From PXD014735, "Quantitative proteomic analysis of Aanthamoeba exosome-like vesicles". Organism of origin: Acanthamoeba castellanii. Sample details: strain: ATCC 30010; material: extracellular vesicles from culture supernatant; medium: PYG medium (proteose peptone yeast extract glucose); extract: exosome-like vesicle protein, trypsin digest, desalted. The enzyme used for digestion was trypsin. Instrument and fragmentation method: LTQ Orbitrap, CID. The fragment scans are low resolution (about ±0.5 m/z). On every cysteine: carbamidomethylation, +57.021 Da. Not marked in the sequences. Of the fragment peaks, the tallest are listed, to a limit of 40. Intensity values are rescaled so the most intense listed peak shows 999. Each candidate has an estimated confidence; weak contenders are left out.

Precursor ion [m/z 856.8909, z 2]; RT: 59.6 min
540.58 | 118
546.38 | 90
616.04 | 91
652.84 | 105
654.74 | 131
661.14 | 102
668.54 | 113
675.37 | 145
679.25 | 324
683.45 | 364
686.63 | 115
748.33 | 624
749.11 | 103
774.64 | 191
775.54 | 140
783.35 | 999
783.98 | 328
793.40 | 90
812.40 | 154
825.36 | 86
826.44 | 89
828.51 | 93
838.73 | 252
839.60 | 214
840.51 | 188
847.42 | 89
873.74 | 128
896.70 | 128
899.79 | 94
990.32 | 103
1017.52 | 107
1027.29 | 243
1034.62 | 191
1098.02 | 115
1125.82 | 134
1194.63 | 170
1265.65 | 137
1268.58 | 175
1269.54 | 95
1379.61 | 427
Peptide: TVPFLQSNFCANWE, very strong, 99%
Monoisotopic mass: 1711.7664 Da; Precursor mass error: +0.5 ppm; Intensity explained: 26%; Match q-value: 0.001; From protein: Carboxylic ester hydrolase (ACA1_183640, L8H9L6); Organism: Acanthamoeba castellanii; Precursor neutral mass: 1711.767 Da; Order not shown by the fragments: T1-F4, L5-Q6, S7-N8, W13-E14
Peak identities: y5 at 679.25, y6 at 826.44, y8 at 1027.29, y10 at 1268.58, b9 at 1034.62, b10 at 1194.63, b11 at 1265.65, b12 at 1379.61, b9-NH3 at 1017.52, y10 isotope at 1269.54